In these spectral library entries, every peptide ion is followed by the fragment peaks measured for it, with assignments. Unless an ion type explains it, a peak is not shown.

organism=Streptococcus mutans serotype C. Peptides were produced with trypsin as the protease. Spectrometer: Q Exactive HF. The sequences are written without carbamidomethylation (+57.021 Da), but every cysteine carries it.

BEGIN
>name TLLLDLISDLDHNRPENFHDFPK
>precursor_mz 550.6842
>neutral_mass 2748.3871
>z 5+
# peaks
244.17 1000 = y2+
199.18 792 = int(LL-CO)
201.12 790 = int(IS)
215.14 704 = b2+
342.20 589 = int(LLD)
391.23 541 = y3+
229.12 537 = int(LD)
984.96 493 = y16++ 13C
984.45 368 = y16++
769.37 365 = y12++
556.33 345 = b5+
227.18 298 = int(LL)
328.22 298 = b3+
226.15 272 = y2-H2O+
656.64 268 = y16+++
826.88 248 = y13++
700.84 233 = y11++
538.32 218 = b5-H2O+
310.21 164 = b3-H2O+
203.07 161 = int(SD)
883.42 157 = y14++
694.33 149 = y17+++
1040.99 146 = y17++
506.26 141 = y4+
669.41 83 = b6+
455.29 78 = int(LLLD)
1130.52 76 = y9+
651.41 75 = b6-H2O+
253.09 72 = int(DH)
400.16 70 = int(FHD)
197.13 67 = b2-H2O+
1032.49 62 = y17-NH3++
975.94 61 = y16-NH3++
627.62 58 = y15+++
513.24 56 = y12+++
END
How sure: 98%

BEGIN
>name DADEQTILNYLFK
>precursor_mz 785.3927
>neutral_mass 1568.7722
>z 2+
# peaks
120.08 1000 = imm. F
797.45 888 = y6+
187.07 877 = b2+
159.08 825 = a2+
294.18 821 = y2+
1011.58 766 = y8+
302.10 652 = b3+
245.08 650 = int(DE)
684.37 377 = y5+
129.10 350 = y1-H2O+
136.08 317 = imm. Y
910.54 297 = y7+
391.20 287 = int(LNY)
217.08 247 = int(DE-CO)
570.33 225 = y4+
147.11 198 = y1+
407.26 195 = y3+
215.14 182 = int(TI)
END
How sure: 99%